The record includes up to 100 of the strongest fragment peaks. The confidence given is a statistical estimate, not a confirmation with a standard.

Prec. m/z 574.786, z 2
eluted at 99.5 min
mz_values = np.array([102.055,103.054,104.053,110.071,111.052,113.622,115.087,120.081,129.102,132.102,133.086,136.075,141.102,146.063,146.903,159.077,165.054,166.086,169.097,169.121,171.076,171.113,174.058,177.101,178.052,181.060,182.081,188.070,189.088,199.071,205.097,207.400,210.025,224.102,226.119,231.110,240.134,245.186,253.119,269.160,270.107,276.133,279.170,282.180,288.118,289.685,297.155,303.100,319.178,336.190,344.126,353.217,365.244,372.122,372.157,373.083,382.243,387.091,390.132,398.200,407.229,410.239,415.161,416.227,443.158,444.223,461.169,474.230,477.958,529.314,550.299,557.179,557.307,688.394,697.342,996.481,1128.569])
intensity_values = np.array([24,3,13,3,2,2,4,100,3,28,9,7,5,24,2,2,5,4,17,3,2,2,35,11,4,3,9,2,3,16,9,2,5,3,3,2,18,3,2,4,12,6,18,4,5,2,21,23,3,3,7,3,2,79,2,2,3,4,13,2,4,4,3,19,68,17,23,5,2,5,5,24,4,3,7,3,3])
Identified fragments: y1 +L at 132.102; y2 +F at 279.170; y3 +G at 336.190; y4 +A at 407.229; y7 +LPA at 688.394; b1 +(ac)-M at 174.058; b2 +E at 303.100; b3 +S at 390.132; b4 +A at 461.169; b3-H2O at 372.122; b4-H2O at 443.158; a1 at 146.063; internal-PA-CO at 141.102; internal-SA at 159.077; internal-PA at 169.097; internal-GF-CO at 177.101; internal-GF at 205.097; internal-PAA at 240.134; internal-ESA-H2O at 270.107; internal-AGF at 276.133; internal-ALP at 282.180; internal-ESA at 288.118; internal-PAAG at 297.155; internal-ALPA at 353.217; internal-PAAGF at 444.223; Imm-E at 102.055; Imm-M at 104.053; Imm-F at 120.081
Sequence: (ac)-MESALPAAGFL
Confidence in the match: 99%
Modified residues: acetylation on the N-terminus
Cleavages seen: 8 of 10
Protein: Very-long-chain 3-oxoacyl-CoA reductase (HSD17B12, Q53GQ0)
Protein's organism: Homo sapiens
Measured neutral mass: 1147.557 Da

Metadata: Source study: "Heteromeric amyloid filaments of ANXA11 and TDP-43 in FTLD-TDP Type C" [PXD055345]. Species of origin: Homo sapiens. The peptides come from proteins digested with chymotrypsin. Fragmentation by HCD; spectra measured on Q Exactive Plus.